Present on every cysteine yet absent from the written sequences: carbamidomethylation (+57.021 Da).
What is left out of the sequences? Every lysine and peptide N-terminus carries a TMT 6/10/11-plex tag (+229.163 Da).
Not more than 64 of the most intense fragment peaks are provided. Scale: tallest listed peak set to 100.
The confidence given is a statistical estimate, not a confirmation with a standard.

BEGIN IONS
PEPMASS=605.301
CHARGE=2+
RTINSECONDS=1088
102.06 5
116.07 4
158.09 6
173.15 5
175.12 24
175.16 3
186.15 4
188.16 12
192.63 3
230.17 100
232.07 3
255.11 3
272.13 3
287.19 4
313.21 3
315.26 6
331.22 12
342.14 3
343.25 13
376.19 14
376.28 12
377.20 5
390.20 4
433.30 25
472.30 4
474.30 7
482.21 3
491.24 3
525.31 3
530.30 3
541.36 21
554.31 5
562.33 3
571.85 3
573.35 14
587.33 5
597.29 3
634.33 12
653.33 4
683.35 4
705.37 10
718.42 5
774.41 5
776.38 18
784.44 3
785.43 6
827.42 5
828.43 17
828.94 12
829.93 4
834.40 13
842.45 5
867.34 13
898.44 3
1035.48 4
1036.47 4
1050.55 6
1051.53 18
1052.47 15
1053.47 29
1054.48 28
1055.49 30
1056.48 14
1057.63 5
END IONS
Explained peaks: imm E (102.06), y1-NH3 (158.09), y1 (175.12), whole tag (230.17), y2-NH3 (272.13), a1 (315.26), b1 (343.25), y3 (376.19), b2 (474.30), b3 (634.33), b4 (705.37), b5 (834.40), y7 (867.34), b7 (1035.48), b7 isotope (1036.47)
Top candidate: LMCAESNR [high, 98%]
Molecular formula: C45[13C]4H85N14[15N]O16S2; Calculated mass: 1208.5845 Da; Share of listed intensity explained: 36%; Organism: Homo sapiens; Measured neutral mass: 1208.587 Da; Stretches of unproven order: S6-N7

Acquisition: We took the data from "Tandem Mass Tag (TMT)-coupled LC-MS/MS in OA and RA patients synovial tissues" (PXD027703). Source organism: Homo sapiens. Sample conditions: run type: fraction series; material: synovial tissue; mixed groups: rheumatoid arthritis pools and osteoarthritis pools; extract: high pH reversed-phase peptide fraction. Proteolysis was carried out with trypsin. Instrument = Q Exactive; fragmentation = HCD.